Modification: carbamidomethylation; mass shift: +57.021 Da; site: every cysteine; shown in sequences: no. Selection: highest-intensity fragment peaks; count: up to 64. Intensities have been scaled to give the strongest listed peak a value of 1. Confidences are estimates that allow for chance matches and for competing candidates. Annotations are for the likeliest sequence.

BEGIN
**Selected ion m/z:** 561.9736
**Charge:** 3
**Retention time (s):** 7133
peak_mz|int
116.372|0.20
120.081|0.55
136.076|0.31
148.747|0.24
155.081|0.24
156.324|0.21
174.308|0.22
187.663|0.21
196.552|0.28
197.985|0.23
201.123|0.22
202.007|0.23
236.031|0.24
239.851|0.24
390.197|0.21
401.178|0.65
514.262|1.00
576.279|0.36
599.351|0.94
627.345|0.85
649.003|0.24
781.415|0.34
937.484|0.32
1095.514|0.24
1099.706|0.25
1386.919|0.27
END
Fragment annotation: y3 (390.197) | y4 (576.279) | b3 (401.178) | b4 (514.262) | b5 (627.345) | b7 (781.415) | a5 (599.351)
Assignment: RDELIPGLTLWDQK
Est. probability: 0.90
Calculated monoisotopic mass: 1682.8992 Da; Precursor error: -0.1 ppm; Cleavages seen: 6 of 13; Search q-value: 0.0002; Neutral mass: 1682.899 Da; Order taken from the database: R1-E3, P6-G7, L8-L10, D12-K14

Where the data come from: The sample was taken from Sparus aurata. The digesting enzyme was trypsin. Analysis was carried out on Q Exactive.